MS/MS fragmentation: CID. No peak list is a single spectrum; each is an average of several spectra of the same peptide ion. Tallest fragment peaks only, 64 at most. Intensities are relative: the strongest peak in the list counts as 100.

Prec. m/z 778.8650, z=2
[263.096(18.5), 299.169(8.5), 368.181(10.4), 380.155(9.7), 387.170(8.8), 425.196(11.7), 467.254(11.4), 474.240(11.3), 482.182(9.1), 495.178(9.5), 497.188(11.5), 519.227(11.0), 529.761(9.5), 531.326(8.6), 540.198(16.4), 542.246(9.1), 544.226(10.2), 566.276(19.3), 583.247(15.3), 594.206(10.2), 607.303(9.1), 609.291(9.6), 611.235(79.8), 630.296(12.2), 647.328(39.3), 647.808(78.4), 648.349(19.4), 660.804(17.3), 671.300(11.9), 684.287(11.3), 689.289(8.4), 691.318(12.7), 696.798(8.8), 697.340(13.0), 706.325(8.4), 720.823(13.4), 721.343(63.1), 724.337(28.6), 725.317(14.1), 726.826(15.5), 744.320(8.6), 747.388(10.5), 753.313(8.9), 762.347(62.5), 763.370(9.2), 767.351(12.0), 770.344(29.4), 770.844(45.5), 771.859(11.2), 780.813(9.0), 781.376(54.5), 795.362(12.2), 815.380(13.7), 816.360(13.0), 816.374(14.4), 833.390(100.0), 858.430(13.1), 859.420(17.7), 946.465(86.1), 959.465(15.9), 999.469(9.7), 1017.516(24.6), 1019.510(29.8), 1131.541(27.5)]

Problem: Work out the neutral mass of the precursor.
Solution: Multiplying (m/z − 1.00728) by 2 gives a neutral mass of 1555.715 Da.

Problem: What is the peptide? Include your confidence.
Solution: {"DFYNALADKDQEK": "very strong"}

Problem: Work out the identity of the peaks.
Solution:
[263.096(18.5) b2+, 299.169(8.5) internal NAL, 368.181(10.4) ?, 380.155(9.7) ?, 387.170(8.8) y3-NH3+, 425.196(11.7) ?, 467.254(11.4) ?, 474.240(11.3) ?, 482.182(9.1) ?, 495.178(9.5) ?, 497.188(11.5) ?, 519.227(11.0) y4+, 529.761(9.5) ?, 531.326(8.6) ?, 540.198(16.4) b4+, 542.246(9.1) ?, 544.226(10.2) ?, 566.276(19.3) y10++, 583.247(15.3) a5+, 594.206(10.2) b5-NH3+, 607.303(9.1) ?, 609.291(9.6) ?, 611.235(79.8) b5+, 630.296(12.2) y5-NH3+, 647.328(39.3) y5+, 647.808(78.4) y11++, 648.349(19.4) ?, 660.804(17.3) ?, 671.300(11.9) ?, 684.287(11.3) ?, 689.289(8.4) ?, 691.318(12.7) ?, 696.798(8.8) b12-H2O++, 697.340(13.0) ?, 706.325(8.4) b6-H2O+, 720.823(13.4) ?, 721.343(63.1) y12++, 724.337(28.6) b6+, 725.317(14.1) ?, 726.826(15.5) ?, 744.320(8.6) y6-H2O+, 747.388(10.5) ?, 753.313(8.9) ?, 762.347(62.5) y6+, 763.370(9.2) ?, 767.351(12.0) a7+, 770.344(29.4) precursor-NH3++, 770.844(45.5) precursor-NH3++ isotope, 771.859(11.2) ?, 780.813(9.0) ?, 781.376(54.5) ?, 795.362(12.2) b7+, 815.380(13.7) y7-H2O+, 816.360(13.0) ?, 816.374(14.4) y7-NH3+, 833.390(100.0) y7+, 858.430(13.1) ?, 859.420(17.7) ?, 946.465(86.1) y8+, 959.465(15.9) ?, 999.469(9.7) y9-H2O+, 1017.516(24.6) y9+, 1019.510(29.8) ?, 1131.541(27.5) y10+]